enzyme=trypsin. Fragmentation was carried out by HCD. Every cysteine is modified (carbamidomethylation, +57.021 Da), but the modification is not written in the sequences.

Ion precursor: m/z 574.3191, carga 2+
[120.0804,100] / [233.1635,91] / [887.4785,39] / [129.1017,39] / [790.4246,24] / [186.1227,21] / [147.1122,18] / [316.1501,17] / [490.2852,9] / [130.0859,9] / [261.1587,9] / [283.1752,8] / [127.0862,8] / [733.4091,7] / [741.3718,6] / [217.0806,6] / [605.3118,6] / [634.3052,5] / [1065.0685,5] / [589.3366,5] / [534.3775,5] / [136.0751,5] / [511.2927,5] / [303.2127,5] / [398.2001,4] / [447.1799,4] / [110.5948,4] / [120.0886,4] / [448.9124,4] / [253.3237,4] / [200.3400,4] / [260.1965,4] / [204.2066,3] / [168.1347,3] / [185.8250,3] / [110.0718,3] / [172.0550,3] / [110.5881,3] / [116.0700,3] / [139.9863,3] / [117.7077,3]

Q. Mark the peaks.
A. 120.0804 immonium F | 129.1017 y1-18 | 130.0859 y1-17 | 147.1122 y1 | 186.1227 int(GK) | 233.1635 a2 | 261.1587 b2 | 283.1752 int(PGK) | 398.2001 int(PGKD) | 490.2852 y4 | 605.3118 y5 | 733.4091 y6 | 790.4246 y7 | 887.4785 y8

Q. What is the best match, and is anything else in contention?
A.
1) FLPGKDLTEK (confidence 99%)